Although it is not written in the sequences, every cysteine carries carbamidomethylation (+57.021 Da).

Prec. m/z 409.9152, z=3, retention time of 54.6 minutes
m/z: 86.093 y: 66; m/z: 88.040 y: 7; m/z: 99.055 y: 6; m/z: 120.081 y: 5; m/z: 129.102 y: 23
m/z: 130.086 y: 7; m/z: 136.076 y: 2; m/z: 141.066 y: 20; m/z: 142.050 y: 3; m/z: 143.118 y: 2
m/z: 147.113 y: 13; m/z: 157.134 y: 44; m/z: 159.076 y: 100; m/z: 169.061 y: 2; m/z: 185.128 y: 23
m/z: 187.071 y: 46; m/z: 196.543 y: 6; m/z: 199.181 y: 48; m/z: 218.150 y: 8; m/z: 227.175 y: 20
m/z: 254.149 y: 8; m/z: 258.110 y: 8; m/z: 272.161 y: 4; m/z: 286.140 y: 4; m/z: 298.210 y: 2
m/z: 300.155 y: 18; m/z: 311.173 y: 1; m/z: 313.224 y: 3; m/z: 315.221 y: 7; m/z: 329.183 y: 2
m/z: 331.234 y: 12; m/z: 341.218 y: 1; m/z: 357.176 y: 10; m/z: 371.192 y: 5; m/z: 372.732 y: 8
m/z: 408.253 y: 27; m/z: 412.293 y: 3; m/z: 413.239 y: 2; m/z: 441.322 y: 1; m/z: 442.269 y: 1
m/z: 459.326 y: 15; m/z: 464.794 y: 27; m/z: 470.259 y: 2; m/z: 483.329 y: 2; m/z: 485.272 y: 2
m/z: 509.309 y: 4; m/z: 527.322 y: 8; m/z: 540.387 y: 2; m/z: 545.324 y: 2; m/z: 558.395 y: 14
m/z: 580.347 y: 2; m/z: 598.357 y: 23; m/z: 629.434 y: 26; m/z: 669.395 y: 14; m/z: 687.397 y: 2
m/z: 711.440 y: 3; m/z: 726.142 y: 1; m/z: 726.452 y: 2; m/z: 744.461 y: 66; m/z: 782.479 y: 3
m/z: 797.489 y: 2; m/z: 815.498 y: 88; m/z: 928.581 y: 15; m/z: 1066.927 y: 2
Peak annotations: y1 at 147.113 | y2 at 218.150 | y3 at 331.234 | y4 at 459.326 | y5 at 558.395 | y6 at 629.434 | y6++ at 315.221 | y7 at 744.461 | y7++ at 372.732 | y8 at 815.498 | y8++ at 408.253 | y9 at 928.581 | y9++ at 464.794 | b2 at 187.071 | b3 at 300.155 | b4 at 413.239 | y1-H2O at 129.102 | y1-NH3 at 130.086 | y3-H2O at 313.224 | y7-H2O at 726.452 | y8-H2O at 797.489 | b2-H2O at 169.061 | a1 at 88.040 | a2 at 159.076 | a3 at 272.161 | internal AI-CO at 157.134 | internal AI at 185.128 | internal IL-CO at 199.181 | internal IL at 227.175 | internal ADA at 258.110 | internal DAV at 286.140 | internal AIL at 298.210 | internal ADAV at 357.176 | internal LADA at 371.192 | internal AVKL at 412.293
Proposed peptide: DAILADAVKLAK [99%]
PTMs: none; Molecular formula: C55H98N14O17; Theoretical neutral mass: 1226.7234 Da; Precursor mass error: +0.3 ppm; Explained intensity: 78%; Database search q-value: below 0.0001; Residues the ladder does not order: D1-A2

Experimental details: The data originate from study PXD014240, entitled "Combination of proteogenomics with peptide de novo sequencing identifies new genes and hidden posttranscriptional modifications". The analysed material came from Sordaria macrospora. For digestion, trypsin was used.